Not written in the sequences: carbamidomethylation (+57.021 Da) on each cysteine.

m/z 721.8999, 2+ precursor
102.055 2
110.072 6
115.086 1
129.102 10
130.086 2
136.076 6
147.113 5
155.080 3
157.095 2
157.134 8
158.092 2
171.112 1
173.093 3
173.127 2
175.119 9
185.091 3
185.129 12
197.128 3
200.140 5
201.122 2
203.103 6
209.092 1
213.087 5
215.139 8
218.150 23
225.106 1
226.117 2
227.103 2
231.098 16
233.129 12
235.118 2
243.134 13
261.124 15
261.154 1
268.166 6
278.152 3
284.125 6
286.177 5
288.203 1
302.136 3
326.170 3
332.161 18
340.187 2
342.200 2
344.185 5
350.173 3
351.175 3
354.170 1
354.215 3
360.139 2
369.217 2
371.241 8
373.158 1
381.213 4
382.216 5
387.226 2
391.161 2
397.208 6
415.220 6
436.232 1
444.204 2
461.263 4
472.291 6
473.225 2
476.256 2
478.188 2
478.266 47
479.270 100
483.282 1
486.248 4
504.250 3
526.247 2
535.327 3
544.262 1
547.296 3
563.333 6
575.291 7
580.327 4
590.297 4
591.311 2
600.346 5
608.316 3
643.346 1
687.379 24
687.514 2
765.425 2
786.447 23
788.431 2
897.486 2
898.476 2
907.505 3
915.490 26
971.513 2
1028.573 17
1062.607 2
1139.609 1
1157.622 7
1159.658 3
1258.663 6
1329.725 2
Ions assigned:
y1 +R 175.119
y3 +PV 371.241
y4 +T 472.291
y5 +Q 600.346
y6 +S 687.379
y7 +V 786.447
y8 +E 915.490
y9 +L 1028.573
y10 +E 1157.622
y11 +T 1258.663
b2 +IA 185.129
b3 +T 286.177
b4 +E 415.220
b9 971.513
y1-NH3 158.092
y3-NH3 354.215
y8-H2O 897.486
y10-H2O 1139.609
b3-H2O 268.166
b4-H2O 397.208
a2 157.134
a4 387.226
ATE-H2O internal 284.125
ATE internal 302.136
TEL-H2O internal 326.170
LEV internal 342.200
TEL internal 344.185
TELE internal 473.225
imm(E) 102.055
Best hit: IATELEVSQTPVR (99%)
Elemental formula: C62H107N17O22
Calculated mass: 1441.7777 Da
Mass error: +5.3 ppm
Bonds covered: 10 of 12
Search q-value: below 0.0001
Precursor neutral mass: 1441.785 Da
Residues the ladder does not order: I1-A2, P11-V12

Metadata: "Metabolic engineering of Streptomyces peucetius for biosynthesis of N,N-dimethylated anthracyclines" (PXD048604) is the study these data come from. Sample from Streptomyces peucetius subsp. caesius. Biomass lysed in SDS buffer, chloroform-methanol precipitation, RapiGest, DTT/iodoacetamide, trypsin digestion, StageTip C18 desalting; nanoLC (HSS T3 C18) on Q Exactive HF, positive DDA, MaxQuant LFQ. The enzyme used for digestion was trypsin. Which instrument and fragmentation? Q Exactive HF and HCD.